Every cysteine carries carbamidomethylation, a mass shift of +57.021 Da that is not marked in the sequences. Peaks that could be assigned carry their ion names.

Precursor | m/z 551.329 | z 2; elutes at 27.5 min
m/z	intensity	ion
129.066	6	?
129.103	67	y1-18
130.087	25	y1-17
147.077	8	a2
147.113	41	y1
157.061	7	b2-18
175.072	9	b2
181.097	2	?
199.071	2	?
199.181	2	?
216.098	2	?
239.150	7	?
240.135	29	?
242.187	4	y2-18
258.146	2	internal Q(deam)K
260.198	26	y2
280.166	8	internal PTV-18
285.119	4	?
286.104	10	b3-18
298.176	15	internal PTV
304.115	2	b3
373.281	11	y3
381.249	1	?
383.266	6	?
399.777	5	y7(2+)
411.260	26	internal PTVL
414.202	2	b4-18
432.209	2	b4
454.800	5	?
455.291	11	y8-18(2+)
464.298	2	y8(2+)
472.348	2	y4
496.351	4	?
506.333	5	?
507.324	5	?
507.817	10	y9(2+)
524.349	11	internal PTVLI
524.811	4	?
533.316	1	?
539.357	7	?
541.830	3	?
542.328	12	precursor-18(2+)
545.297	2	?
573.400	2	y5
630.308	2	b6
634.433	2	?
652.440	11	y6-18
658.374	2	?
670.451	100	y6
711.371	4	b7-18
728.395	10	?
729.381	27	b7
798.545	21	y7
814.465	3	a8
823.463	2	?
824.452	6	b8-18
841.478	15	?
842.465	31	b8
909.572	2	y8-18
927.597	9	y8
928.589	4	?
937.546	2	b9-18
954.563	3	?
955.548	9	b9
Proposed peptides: {"SSQ(deam)KPTVLIK": "secure"}
PTMs: deamidation on Q3 | Monoisotopic mass: 1100.6441 Da | Organism: Homo sapiens | Precursor neutral mass: 1100.643 Da | Order taken from the database: none

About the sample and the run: The sample under study is from Homo sapiens. Protease used: trypsin. Fragmented using HCD.